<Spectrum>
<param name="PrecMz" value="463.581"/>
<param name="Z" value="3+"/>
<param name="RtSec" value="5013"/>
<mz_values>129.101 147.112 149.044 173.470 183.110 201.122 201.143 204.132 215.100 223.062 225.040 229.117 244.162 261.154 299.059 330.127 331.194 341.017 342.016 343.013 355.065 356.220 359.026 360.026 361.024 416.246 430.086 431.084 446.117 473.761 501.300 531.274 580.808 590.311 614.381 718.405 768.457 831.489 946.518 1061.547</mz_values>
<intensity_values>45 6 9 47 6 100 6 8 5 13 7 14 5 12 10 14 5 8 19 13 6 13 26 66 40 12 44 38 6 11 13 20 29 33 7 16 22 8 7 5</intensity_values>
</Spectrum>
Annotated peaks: 147.11 [y1+ +K], 204.13 [y2+ +G], 261.15 [y3+ +G], 590.31 [y6+ +SEL], 718.41 [y7+ +K], 831.49 [y8+ +L], 416.25 [y8++], 946.52 [y9+ +D], 473.76 [y9++], 1061.55 [y10+ +D], 531.27 [y10++], 580.81 [y11++ +V], 229.12 [b2+ +DL], 129.10 [y1-H2O+], 201.12 [a2+], 330.13 [internal VDD]
Peptide: DLVDDLKSELGGK
Certainty: 99%
PTMs: none
Chemical formula: C59H101N15O23
Explained intensity: 44%
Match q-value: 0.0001
Precursor neutral mass: 1387.721 Da
Stretches of unproven order: D1-L2, S8-L10

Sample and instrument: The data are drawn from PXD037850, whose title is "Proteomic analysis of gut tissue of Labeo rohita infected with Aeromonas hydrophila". The origin of the sample is Labeo rohita. Experimental condition: material: intestine tissue; treatment: vehicle (PBS injection); time: 48 hours post infection. Digestion enzyme: trypsin. Acquired on Orbitrap Fusion with HCD.